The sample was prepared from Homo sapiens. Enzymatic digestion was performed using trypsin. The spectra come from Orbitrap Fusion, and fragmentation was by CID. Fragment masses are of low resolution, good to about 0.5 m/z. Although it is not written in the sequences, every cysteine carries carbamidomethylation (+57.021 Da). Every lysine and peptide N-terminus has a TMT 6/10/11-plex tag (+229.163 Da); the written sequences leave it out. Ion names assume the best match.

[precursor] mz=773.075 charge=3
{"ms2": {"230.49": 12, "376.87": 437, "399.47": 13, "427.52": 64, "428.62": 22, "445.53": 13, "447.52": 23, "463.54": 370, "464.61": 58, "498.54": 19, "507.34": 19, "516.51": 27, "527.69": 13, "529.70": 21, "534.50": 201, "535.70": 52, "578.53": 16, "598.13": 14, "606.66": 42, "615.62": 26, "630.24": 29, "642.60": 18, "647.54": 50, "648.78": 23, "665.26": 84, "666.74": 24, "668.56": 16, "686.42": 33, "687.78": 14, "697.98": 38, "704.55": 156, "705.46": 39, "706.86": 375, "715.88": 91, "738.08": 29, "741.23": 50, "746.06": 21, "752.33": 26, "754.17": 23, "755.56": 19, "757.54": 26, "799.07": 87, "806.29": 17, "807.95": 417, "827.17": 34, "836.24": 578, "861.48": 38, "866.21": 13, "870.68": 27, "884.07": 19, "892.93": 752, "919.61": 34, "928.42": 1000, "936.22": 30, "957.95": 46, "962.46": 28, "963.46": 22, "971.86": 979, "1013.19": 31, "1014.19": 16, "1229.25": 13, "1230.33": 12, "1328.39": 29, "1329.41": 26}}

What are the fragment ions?
463.54 (y_2 +SK), 534.50 (y_3 +A), 647.54 (y_4 +L), 704.55 (y_5 +G), 752.33 (b_5), 376.87 (b_5^2), 615.62 (b_9^2), 836.24 (b_14^2), 892.93 (b_15^2 +L), 928.42 (b_16^2 +A), 971.86 (b_17^2 +S), 516.51 (y_3-H2O), 757.54 (y_6-H2O), 870.68 (y_7-H2O), 665.26 (b_4 or b_10^2), 464.61 (y_2 13C), 705.46 (y_5 13C)

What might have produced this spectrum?
M[Oxidation]SSNSNFSEVTLAGLASK 99%

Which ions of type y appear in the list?
y2, y3, y4 and y5.

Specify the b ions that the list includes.
b5, b9, b14, b15, b16 and b17.